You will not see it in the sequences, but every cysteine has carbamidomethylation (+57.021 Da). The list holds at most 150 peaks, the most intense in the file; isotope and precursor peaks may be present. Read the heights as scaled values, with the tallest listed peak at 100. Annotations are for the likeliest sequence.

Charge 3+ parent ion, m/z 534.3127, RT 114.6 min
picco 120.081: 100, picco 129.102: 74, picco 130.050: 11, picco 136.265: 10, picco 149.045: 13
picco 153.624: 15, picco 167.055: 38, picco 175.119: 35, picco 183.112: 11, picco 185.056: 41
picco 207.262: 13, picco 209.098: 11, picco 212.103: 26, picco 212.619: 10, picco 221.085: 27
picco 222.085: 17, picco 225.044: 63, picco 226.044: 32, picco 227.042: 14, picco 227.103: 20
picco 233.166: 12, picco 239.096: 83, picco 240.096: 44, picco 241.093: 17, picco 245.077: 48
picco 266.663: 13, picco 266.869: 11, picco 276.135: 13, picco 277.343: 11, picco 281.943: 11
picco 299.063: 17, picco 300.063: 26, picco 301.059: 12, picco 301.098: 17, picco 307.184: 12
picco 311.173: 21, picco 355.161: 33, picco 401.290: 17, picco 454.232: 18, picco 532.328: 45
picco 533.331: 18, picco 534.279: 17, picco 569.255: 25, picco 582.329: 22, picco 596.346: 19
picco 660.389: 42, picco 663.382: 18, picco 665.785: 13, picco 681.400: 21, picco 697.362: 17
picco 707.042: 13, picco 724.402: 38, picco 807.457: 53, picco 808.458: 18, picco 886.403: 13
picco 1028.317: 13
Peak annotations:
  175.119 y1
  401.290 y3
  532.328 y4
  266.663 y4 2+
  660.389 y5
  807.457 y6
  582.329 b5
  681.400 b6
  663.382 b6-H2O
  311.173 int PNV
  120.081 imm. F
  533.331 y4 13C
  808.458 y6 13C
Top candidate: EKIPNVLFQMLLR [99%]
PTMs: none
Molecular formula: C74H125N19O18S
Calculated monoisotopic mass: 1599.9171 Da
Mass error: -0.5 ppm
Explained intensity: 30%
Bond coverage: 7 of 12
Neutral mass: 1599.916 Da
Order taken from the database: E1-N5

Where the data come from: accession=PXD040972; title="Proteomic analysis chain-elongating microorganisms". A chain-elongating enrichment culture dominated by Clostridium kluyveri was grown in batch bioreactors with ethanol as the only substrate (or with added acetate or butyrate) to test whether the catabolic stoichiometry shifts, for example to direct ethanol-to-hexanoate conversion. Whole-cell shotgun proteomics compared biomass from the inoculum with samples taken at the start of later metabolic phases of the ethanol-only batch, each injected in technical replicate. Conditions of this sample: organism: Clostridium kluyveri-dominated enrichment culture; material: cell pellet; medium: mineral medium. Proteolytic enzyme: trypsin. Data were collected with HCD fragmentation on Q Exactive.